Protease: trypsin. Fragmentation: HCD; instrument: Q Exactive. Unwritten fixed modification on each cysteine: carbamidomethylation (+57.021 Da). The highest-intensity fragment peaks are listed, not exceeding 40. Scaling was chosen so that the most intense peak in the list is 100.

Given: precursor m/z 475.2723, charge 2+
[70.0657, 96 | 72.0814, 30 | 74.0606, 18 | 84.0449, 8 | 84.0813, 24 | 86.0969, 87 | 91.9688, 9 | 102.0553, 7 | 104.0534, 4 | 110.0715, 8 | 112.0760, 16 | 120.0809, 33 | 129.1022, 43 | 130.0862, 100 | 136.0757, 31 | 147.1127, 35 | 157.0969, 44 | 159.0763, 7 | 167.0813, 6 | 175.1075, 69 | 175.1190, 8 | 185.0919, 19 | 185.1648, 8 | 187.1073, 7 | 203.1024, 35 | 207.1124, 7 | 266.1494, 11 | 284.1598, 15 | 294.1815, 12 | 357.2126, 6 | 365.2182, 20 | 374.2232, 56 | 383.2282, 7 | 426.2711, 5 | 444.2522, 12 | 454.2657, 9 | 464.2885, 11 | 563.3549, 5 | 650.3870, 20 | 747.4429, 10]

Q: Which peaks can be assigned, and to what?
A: 147.1127 = y(1) +K; 294.1815 = y(2) +F; 365.2182 = y(3) +A; 464.2885 = y(4) +V; 563.3549 = y(5) +V; 650.3870 = y(6) +S; 747.4429 = y(7) +P; 374.2232 = y(7)^2; 203.1024 = b(2) +TT; 129.1022 = y(1)-18; 130.0862 = y(1)-17; 185.0919 = b(2)-18; 74.0606 = a(1); 175.1075 = a(2); 187.1073 = SV internal; 266.1494 = PSV-18 internal; 284.1598 = PSV internal; 357.2126 = SVVA internal; 383.2282 = PSVV internal; 454.2657 = PSVVA internal; 70.0657 = P immonium; 72.0814 = V immonium; 84.0813 = K-17 immonium; 120.0809 = F immonium

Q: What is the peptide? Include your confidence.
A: TTPSVVAFK
Chance of being right: 99%